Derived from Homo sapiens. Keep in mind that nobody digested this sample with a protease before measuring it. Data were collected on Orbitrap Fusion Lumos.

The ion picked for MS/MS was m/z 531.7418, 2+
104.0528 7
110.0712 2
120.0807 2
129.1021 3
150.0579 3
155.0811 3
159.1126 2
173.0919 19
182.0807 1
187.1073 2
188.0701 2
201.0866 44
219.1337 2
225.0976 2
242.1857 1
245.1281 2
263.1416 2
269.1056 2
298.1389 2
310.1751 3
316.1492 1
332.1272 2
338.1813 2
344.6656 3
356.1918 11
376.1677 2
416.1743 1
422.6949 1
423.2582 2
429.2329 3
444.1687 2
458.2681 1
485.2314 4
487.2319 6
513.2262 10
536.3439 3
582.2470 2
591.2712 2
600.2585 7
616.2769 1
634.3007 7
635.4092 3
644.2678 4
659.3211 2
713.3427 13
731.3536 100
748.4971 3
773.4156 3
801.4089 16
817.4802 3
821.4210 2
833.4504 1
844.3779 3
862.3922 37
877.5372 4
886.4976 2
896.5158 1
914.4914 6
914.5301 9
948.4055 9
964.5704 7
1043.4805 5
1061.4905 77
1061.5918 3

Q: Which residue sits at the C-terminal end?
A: That is leucine or isoleucine (L/I).

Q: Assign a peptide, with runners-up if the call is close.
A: {"AEMPFMHSL": "99%"}

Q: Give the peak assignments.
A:
imm(M)	104.05
imm(H)	110.07
imm(F)	120.08
a2+	173.09
b2+	201.09
y2+	219.13
int HS	225.10
int PF	245.13
int MH	269.11
b3+	332.13
y3-H2O+	338.18
y3+	356.19
int MPF	376.17
int FMH	416.17
y7-H2O++	422.69
y4+	487.23
int PFMH	513.23
int PFMHS	600.26
y5+	634.30
y6-H2O+	713.34
y6+	731.35
y7-H2O+	844.38
y7+	862.39

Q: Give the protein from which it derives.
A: Histone-lysine N-methyltransferase ASH1L (ASH1L, Q9NR48), residues 1361 to 1369.

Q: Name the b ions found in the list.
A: b2 and b3.